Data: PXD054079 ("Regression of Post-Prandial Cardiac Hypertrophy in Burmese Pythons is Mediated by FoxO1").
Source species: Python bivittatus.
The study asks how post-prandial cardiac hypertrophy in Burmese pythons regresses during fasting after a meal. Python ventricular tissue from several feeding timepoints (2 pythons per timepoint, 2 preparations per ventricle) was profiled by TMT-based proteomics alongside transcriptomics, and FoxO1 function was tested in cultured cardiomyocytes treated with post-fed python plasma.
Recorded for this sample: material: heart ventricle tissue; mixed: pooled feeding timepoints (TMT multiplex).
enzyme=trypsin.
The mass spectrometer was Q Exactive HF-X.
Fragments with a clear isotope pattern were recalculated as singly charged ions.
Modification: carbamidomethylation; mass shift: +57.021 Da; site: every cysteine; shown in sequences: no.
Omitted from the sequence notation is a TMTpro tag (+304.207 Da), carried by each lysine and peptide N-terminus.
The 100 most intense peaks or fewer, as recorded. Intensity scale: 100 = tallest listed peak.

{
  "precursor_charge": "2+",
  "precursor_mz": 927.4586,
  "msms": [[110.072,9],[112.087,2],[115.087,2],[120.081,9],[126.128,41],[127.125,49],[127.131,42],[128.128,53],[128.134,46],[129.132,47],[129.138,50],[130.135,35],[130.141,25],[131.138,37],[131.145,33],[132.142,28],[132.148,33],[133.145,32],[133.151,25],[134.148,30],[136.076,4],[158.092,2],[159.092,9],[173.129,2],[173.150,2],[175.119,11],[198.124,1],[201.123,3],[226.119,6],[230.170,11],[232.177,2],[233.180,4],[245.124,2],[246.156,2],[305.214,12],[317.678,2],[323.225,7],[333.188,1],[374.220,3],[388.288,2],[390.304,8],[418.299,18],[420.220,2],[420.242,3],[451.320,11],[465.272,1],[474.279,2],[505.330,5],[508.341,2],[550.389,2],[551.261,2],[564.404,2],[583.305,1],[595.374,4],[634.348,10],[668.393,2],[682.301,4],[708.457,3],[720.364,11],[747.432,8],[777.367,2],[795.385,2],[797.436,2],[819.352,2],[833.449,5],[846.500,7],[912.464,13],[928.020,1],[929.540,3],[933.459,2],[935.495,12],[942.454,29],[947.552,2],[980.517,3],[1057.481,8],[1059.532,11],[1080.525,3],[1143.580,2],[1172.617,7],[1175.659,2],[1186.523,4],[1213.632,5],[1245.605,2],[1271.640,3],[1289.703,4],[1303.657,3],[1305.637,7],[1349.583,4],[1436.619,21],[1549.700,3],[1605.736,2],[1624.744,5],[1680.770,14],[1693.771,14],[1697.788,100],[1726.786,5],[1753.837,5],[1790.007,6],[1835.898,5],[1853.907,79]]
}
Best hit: ISYEDFLMMSASR (prob. 0.99)
Calculated mass: 1852.9024 Da
Matched intensity: 71%
Backbone bonds with an ion: 11 of 12
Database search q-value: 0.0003
Neutral mass: 1852.903 Da
Assignments: parent at 1853.91 | reporter ion at 128.13 | reporter ion at 129.14 | reporter ion at 127.13 | reporter ion at 129.13 | reporter ion at 128.13 | reporter ion at 127.13 | reporter ion at 126.13 | reporter ion at 131.14 | reporter ion at 130.14 | reporter ion at 132.15 | reporter ion at 131.15 | reporter ion at 133.15 | reporter ion at 134.15 | y8 at 942.45 | reporter ion at 132.14 | reporter ion at 133.15 | reporter ion at 130.14 | y12 at 1436.62 | b1 at 418.30 | b5 at 912.46 | intact tag at 305.21 | b6 at 1059.53 | y1 at 175.12 | Imm-F at 120.08 | a1 at 390.30 | y9 at 1057.48 | b7 at 1172.62 | b2 at 505.33 | y11 at 1349.58 | y10 at 1186.52 | y6 at 682.30 | Imm-Y at 136.08 | b8 at 1303.66 | y7 at 795.39 | y4 at 420.22 | b4 at 797.44 | y1-NH3 at 158.09 | y2-NH3 at 245.12 | Imm-R-NH3 at 112.09 | b3 at 668.39 | y5 at 551.26 | y3 at 333.19